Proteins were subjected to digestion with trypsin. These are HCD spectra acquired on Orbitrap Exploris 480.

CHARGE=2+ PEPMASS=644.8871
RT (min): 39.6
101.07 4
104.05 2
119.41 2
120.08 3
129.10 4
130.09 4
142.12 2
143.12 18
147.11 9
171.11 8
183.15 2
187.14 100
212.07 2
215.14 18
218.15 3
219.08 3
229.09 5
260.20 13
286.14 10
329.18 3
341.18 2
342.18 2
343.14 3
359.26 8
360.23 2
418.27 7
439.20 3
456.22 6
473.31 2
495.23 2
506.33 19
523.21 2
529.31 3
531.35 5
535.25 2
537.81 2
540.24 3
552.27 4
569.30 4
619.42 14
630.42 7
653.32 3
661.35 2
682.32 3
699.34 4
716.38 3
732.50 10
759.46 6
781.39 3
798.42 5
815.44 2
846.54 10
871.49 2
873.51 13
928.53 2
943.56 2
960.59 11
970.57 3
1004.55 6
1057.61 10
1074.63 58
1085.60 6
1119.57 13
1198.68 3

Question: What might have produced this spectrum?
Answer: TINNNLLFVLK
Est. probability: 99%
Not ruled out: none in contention

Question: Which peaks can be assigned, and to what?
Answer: [(120.08, "immonium F"), (129.10, "y1-H2O"), (130.09, "y1-NH3"), (147.11, "y1"), (187.14, "a2"), (215.14, "b2"), (229.09, "int NN"), (260.20, "y2"), (329.18, "b3"), (342.18, "int INN"), (343.14, "int NNN"), (359.26, "y3"), (360.23, "int LFV"), (456.22, "int INNN"), (473.31, "int LLFV"), (506.33, "y4"), (529.31, "y9-NH3++"), (537.81, "y9++"), (540.24, "b5-NH3"), (619.42, "y5"), (653.32, "b6-NH3"), (732.50, "y6"), (846.54, "y7"), (943.56, "y8-NH3"), (960.59, "y8"), (1057.61, "y9-NH3"), (1074.63, "y9")]
Another precursor seems to contribute: GLDMNEVLSLAK/2 at m/z 645.35, with b2 171.11, y2 218.15, b3 286.14, y4 418.27, y6 630.42, y7 759.46, y8 873.51, y10 1119.57